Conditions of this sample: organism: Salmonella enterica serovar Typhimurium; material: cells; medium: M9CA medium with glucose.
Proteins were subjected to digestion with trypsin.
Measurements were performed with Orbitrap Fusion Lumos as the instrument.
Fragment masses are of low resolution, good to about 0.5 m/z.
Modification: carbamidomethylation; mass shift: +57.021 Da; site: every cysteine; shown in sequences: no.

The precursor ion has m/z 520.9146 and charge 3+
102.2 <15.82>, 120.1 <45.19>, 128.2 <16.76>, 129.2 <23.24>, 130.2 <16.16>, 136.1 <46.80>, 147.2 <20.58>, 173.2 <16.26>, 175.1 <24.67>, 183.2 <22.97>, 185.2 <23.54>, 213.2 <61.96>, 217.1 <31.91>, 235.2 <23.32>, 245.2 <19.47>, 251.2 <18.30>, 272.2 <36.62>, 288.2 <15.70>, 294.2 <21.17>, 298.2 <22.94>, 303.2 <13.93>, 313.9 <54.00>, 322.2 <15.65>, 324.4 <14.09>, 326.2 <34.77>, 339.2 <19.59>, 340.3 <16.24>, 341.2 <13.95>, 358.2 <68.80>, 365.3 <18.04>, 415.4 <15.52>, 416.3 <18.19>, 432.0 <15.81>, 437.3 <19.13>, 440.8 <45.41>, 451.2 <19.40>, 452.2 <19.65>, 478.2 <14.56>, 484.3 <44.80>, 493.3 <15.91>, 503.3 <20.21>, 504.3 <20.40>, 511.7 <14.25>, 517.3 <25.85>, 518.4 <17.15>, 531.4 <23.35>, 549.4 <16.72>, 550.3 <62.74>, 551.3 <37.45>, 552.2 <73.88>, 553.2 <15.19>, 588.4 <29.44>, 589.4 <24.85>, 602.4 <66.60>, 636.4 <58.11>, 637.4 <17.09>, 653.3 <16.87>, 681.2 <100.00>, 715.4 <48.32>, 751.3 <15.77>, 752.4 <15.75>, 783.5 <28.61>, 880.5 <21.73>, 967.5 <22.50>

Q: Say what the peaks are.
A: 147.2: y1, 294.2: y2, 365.3: y3, 183.2: y3++, 478.2: y4, 549.4: y5, 636.4: y6, 783.5: y7, 880.5: y8, 440.8: y8++, 235.2: b2, 322.2: b3, 437.3: b4, 552.2: b5, 681.2: b6, 531.4: y5-H2O, 217.1: b2-H2O, 653.3: a6, 120.1: F immonium, 553.2: b5 isotope, 637.4: y6 isotope

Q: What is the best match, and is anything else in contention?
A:
* HPSDDEPFSALAFK (99%)